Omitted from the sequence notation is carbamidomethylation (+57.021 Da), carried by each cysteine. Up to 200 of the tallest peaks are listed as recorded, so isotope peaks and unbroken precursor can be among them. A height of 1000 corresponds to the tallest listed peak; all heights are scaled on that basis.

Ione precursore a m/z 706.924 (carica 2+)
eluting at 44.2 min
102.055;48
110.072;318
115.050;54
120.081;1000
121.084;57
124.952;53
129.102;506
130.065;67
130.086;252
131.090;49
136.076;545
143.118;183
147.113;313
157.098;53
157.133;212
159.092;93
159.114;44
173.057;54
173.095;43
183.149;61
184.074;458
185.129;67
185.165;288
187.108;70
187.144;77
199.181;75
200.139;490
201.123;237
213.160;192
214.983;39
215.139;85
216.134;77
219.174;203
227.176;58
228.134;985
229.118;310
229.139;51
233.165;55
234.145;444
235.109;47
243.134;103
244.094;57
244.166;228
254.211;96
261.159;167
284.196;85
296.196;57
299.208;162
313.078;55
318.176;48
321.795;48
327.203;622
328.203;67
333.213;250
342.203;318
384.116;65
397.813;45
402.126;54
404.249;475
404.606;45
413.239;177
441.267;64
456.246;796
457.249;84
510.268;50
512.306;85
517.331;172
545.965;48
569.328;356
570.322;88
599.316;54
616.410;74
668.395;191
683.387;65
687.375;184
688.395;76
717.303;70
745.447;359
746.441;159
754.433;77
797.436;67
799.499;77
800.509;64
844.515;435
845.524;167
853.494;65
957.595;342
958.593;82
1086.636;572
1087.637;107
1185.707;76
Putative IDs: {"[+43.0058]-ALVELVEVLAVSK": "90%"}
PTMs: carbamylation on the N-terminus; Calculated mass: 1411.8286 Da; Share of listed intensity explained: 66%; Organism: Helicobacter pylori; Order taken from the database: none
What each peak is: 228.134 b_2 | 456.246 b_4 | 327.203 b_3 | 1086.636 y_10 | 129.102 y_1-H2O | 200.139 a_2 | 404.249 y_4 | 234.145 y_2 | 844.515 y_8 | 745.447 y_7 | 569.328 b_5 | 957.595 y_9 | 342.203 int. LVE | 147.113 y_1 | 229.118 int. VE | 185.165 int. LV-CO | 130.086 y_1-NH3 | 333.213 y_3 | 201.123 int. VE-CO | 157.133 int. LA-CO | 213.160 int. LV | 668.395 b_6 | 413.239 int. EVLA | 517.331 y_5 | 845.524 y_8 M+1 | 299.208 a_3 | 1087.637 y_10 M+1 | 243.134 int. EL | 215.139 int. EL-CO | 284.196 int. VLA | 457.249 b_4 M+1 | 958.593 y_9 M+1 | 216.134 y_2-H2O | 1185.707 y_11 | 616.410 y_6 | 187.108 int. VS | 797.436 b_7 | 185.129 int. LA | 328.203 b_3 M+1 | 441.267 int. VELV | 115.050 b_1 | 229.139 b_2 M+1 | 131.090 y_1-NH3 M+1 | 102.055 immonium E | 159.114 int. VS-CO

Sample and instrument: Sample conditions: organism: Helicobacter pylori. Peptides were produced with trypsin as the protease.